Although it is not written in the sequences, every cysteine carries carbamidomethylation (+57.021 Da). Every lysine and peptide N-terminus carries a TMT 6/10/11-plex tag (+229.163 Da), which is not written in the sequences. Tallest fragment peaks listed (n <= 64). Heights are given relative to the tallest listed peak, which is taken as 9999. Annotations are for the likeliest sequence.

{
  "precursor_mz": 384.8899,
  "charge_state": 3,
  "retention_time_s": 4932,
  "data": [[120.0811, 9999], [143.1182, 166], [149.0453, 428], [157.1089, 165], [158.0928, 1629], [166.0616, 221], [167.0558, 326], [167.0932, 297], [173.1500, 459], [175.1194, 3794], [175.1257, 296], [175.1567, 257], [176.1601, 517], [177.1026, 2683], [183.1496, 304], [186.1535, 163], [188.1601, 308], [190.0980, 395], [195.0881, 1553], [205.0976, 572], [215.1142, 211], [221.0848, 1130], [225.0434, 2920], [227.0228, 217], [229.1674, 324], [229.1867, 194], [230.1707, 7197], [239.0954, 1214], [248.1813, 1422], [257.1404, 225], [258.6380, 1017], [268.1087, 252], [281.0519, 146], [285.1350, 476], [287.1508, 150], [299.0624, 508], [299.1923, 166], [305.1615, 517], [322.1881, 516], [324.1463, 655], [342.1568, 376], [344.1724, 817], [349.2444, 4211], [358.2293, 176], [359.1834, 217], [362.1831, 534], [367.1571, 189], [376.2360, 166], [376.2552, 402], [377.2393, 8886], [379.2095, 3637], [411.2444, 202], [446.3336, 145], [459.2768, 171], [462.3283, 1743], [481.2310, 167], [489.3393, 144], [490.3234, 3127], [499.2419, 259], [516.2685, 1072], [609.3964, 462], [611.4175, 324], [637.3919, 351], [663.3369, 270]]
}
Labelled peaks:
175.1194,y1 +R
322.1881,y2 +F
379.2095,y3 +G
516.2685,y4 +H
258.6380,y4^2
663.3369,y5 +F
377.2393,b1 +F
490.3234,b2 +L
637.3919,b3 +F
157.1089,y1-H2O
158.0928,y1-NH3
305.1615,y2-NH3
362.1831,y3-NH3
499.2419,y4-NH3
349.2444,a1
462.3283,a2
609.3964,a3
167.0932,internal HG-CO
177.1026,internal GF-CO
195.0881,internal HG
205.0976,internal GF
257.1404,internal FH-CO
285.1350,internal FH
342.1568,internal FHG
120.0811,immonium F
230.1707,cleaved tag
Likeliest peptide: FLFHGFR (0.99)
PTMs: only the fixed ones; Molecular formula: C55[13C]4H82N13[15N]O10; Matched intensity: 77%; Protein: Serine/threonine-protein kinase A-Raf (Araf, P04627); Position in protein: 118-124; Stretches of unproven order: none

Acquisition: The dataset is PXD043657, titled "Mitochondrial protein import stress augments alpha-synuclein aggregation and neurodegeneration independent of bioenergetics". Organism of origin: Mus musculus. Sample details: material: spinal cord, Triton X-100 insoluble fraction; extract: 0.5% Triton X-100 insoluble fraction. The protein sample was treated with trypsin for digestion. The instrument in this experiment was Orbitrap Fusion Lumos.